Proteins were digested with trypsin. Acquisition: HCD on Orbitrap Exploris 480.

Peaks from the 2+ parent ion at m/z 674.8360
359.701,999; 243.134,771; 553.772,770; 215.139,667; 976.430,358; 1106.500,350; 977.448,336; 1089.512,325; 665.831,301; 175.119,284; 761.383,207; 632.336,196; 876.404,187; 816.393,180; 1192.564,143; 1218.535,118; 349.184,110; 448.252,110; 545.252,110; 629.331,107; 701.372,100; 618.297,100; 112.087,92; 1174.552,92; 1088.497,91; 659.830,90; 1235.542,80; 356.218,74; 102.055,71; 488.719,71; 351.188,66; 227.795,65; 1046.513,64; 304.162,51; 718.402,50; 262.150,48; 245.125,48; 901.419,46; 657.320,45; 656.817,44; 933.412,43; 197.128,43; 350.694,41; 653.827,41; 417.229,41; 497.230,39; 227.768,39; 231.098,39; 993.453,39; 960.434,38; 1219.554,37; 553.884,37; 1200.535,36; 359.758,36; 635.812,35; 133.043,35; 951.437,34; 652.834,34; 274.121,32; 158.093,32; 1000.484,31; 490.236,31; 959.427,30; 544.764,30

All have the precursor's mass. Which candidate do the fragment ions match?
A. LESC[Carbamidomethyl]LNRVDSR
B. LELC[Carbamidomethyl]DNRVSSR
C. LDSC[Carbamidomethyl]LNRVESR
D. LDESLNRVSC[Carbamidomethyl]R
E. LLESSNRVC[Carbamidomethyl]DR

Best fit: B
b and y ions matched to peaks: 7 for A, 15 for B, 4 for C, 3 for D and 6 for E.

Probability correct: 99%
Peak identities: [(175.119, "y1"), (262.150, "y2"), (349.184, "y3"), (448.252, "y4"), (718.402, "y6"), (359.701, "y6 2+"), (993.453, "y8"), (497.230, "y8 2+"), (553.772, "y9 2+"), (618.297, "y10 2+"), (243.134, "b2"), (356.218, "b3"), (901.419, "b7"), (1000.484, "b8"), (1174.552, "b10"), (158.093, "y1-NH3"), (245.125, "y2-NH3"), (701.372, "y6-NH3"), (350.694, "y6-H2O 2+"), (351.188, "y6-NH3 2+"), (816.393, "y7-NH3"), (976.430, "y8-NH3"), (488.719, "y8-NH3 2+"), (1089.512, "y9-NH3"), (544.764, "y9-H2O 2+"), (215.139, "a2"), (665.831, "p-H2O 2+"), (274.121, "internal LC[Carbamidomethyl]"), (102.055, "E immonium"), (112.087, "R-NH3 immonium"), (133.043, "C(cam) immonium")]